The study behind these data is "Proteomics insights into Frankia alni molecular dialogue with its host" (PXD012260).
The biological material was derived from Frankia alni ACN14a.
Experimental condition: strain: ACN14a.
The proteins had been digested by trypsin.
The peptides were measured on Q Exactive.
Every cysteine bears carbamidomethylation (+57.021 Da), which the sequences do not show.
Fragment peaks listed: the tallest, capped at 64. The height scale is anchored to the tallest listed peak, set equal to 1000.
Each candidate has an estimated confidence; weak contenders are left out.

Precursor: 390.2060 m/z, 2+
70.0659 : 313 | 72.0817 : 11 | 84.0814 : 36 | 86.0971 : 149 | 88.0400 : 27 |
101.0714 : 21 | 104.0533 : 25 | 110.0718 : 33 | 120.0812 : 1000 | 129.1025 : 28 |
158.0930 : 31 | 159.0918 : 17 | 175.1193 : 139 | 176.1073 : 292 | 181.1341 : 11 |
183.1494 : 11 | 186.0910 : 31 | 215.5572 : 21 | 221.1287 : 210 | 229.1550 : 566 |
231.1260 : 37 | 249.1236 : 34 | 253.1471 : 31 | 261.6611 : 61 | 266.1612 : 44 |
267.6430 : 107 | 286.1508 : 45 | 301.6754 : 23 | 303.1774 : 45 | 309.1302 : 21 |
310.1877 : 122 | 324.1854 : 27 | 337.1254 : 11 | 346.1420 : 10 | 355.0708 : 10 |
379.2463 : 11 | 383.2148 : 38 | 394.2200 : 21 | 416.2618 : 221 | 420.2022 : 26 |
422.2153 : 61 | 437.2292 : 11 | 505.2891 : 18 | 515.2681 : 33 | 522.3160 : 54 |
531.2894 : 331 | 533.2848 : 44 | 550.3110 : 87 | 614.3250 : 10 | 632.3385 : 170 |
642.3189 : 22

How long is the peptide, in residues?
A total of 7 residues.

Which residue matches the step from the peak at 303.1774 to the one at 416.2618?
The gap comes to 113.0844. The residue that fits is leucine or isoleucine (L/I), residue mass 113.0841.

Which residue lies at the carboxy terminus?
Arginine, i.e. R.

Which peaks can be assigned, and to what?
y1 = 175.1193, y3 = 303.1774, y4 = 416.2618, y5 = 531.2894, y6 = 632.3385, b2 = 249.1236, y1-NH3 = 158.0930, y3-NH3 = 286.1508, y6-H2O = 614.3250, b3-H2O = 346.1420, a2 = 221.1287, immonium L/I = 86.0971, immonium D = 88.0400, immonium F = 120.0812

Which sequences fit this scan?
FTDLAGR
Confidence: near certain

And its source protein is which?
Histidinol-phosphatase (FRAAL6017, Q0RD32), residues 240 to 246.

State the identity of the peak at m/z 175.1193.
The peak at m/z 175.1193 is assigned to y1, which represents the last residue (R), charge 1+.

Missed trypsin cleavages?
Zero missed sites.